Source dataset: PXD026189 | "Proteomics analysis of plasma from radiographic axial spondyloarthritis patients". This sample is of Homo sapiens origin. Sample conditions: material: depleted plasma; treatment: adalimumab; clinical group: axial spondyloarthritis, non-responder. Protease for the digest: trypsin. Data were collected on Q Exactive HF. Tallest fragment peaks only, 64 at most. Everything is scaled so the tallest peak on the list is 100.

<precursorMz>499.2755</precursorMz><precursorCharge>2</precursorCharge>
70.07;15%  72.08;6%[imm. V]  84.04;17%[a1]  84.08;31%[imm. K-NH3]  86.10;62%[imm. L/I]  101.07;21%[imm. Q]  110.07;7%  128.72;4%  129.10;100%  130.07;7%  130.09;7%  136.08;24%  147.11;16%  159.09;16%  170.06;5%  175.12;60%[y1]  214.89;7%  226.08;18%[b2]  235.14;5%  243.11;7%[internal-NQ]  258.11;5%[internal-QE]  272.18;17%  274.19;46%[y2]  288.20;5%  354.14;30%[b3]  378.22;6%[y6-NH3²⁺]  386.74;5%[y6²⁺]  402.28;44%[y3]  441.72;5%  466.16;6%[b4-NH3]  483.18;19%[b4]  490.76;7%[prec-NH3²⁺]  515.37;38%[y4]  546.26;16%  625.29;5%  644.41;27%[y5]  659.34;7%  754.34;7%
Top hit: [Gln->pyro-Glu]-QNQELKVR
Probability correct: 0.99
PTMs: cyclisation to pyroglutamate on the N-terminus
Chemical formula: C42H72N14O14
Theoretical neutral mass: 996.5352 Da
Cleavages seen: 6 of 7
From protein: Complement C3 (C3, P01024)
Residues: 856-863
Protein's organism: Homo sapiens